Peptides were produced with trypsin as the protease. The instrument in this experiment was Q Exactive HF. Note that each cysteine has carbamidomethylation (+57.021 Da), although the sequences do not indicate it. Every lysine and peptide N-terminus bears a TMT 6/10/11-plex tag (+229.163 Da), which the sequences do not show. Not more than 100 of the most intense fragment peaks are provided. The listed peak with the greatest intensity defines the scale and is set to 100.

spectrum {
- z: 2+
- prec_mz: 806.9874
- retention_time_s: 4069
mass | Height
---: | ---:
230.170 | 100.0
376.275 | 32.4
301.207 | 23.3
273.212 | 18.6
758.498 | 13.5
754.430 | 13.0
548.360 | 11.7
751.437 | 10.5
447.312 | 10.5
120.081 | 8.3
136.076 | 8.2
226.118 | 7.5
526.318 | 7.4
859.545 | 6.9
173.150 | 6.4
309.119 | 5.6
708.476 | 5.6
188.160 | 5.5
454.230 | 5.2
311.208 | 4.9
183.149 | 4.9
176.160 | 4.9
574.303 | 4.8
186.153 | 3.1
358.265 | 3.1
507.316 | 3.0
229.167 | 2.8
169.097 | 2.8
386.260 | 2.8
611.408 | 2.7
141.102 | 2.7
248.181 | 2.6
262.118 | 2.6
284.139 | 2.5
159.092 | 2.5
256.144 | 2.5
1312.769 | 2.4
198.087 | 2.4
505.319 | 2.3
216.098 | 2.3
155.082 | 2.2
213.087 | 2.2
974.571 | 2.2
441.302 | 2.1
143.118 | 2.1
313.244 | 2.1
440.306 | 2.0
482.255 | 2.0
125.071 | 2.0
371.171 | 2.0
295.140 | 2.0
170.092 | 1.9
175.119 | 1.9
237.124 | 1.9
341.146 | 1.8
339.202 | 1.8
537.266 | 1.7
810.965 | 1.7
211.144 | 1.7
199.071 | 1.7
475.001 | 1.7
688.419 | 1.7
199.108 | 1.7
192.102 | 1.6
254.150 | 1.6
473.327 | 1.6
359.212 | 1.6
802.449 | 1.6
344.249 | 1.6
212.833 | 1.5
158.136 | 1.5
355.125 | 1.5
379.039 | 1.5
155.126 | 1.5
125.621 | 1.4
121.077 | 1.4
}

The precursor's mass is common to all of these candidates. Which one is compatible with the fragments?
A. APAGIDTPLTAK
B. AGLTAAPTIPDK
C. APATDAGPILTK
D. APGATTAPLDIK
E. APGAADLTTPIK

(A)

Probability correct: 0.99
Peaks accounted for: 230.170 [intact tag], 376.275 [y(1)], 301.207 [b(1)], 273.212 [a(1)], 758.498 [y(5)], 754.430 [b(6)], 548.360 [y(3)], 447.312 [y(2)], 226.118 [internal PAG], 526.318 [b(4)], 859.545 [y(6)], 454.230 [internal PAGID], 358.265 [y(1)-18], 1312.769 [y(11)], 974.571 [y(7)], 441.302 [a(3)], 339.202 [internal PAGI]